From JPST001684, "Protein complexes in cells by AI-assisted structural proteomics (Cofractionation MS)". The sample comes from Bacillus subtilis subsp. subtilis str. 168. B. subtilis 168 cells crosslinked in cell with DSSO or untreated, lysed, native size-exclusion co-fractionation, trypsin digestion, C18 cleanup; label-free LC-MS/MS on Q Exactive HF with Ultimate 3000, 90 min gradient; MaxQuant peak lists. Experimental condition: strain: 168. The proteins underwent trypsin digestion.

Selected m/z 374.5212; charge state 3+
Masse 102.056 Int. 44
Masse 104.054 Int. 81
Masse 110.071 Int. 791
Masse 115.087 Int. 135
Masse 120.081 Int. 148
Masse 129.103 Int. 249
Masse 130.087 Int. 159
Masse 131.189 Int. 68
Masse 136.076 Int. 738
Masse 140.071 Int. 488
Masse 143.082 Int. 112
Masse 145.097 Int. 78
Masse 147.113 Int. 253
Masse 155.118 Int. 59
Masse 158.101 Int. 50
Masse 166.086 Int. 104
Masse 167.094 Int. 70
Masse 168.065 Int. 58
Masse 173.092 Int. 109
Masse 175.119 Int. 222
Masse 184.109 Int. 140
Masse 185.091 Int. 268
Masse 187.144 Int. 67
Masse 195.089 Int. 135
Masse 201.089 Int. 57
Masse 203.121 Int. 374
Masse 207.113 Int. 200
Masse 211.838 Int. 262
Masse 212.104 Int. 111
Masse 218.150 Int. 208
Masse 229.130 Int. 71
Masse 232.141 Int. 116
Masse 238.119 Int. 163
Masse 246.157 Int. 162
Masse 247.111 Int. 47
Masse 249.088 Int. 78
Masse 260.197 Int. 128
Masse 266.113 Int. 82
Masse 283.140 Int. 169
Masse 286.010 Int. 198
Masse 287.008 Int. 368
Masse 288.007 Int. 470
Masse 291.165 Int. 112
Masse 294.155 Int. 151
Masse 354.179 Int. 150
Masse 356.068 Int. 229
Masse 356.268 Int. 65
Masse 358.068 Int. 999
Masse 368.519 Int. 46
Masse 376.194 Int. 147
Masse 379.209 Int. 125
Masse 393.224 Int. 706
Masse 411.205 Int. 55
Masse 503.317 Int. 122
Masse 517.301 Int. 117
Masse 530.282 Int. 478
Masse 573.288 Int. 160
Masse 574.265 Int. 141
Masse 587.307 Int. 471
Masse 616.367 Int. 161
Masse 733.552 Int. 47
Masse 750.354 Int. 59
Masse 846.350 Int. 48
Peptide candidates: {"QTAAYGHFGR(me)": "65%", "something else": "35%"}
Peaks accounted for:
y2 246.16
y3 393.22
y4 530.28
y5 587.31
y5++ 294.16
y7++ 411.21
y2-NH3 229.13
y3-NH3 376.19
b2-H2O 212.10
b3-H2O 283.14
b4-H2O 354.18
b6-H2O 574.27
precursor-H2O+++ 368.52
imm. H 110.07
imm. F 120.08
imm. Y 136.08